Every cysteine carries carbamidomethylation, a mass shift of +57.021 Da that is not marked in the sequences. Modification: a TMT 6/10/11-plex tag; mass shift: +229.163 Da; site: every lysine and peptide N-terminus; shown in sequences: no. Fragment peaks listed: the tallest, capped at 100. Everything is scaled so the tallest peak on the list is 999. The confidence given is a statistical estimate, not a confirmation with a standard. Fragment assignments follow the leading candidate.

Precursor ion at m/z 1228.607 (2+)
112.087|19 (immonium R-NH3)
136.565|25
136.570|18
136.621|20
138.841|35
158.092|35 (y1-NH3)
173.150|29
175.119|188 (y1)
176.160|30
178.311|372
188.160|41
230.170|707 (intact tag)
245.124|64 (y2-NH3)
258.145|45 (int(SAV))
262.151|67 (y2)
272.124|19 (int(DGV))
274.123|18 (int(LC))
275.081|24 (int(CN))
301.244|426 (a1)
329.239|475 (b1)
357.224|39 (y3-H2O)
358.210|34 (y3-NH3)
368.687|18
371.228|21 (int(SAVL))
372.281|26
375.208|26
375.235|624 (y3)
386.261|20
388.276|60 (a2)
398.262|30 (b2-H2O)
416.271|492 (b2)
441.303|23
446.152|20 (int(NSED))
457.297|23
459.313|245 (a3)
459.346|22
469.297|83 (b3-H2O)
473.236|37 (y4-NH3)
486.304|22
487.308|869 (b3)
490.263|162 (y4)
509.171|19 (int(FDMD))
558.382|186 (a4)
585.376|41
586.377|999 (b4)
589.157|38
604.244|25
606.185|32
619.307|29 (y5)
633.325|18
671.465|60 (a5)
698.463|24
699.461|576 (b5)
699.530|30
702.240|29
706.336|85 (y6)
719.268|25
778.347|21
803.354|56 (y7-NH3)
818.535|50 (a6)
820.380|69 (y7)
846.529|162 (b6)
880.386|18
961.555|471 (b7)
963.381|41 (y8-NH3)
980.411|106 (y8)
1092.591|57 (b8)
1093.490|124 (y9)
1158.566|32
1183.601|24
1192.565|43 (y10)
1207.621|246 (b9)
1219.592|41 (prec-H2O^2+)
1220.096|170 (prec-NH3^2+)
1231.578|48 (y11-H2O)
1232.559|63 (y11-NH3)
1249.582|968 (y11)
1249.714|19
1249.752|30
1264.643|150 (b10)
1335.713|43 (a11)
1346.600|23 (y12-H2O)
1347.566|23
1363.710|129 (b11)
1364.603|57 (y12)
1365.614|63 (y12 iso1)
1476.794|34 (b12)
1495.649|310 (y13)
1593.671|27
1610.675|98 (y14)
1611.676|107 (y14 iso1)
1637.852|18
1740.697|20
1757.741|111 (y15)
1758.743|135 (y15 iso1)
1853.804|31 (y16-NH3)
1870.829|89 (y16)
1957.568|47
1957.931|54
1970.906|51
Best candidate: VSAVLFDMDGVLCNSEDLSR
Confidence: high
Competing matches: nothing close
Cleavages seen: 19 of 19
Residues whose order the peaks leave open: none

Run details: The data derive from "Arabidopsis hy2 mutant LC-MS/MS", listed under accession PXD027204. In terms of species, the sample is from Arabidopsis thaliana. Proteins were cut into peptides with trypsin. Fragmentation: HCD; instrument: Orbitrap Fusion Lumos.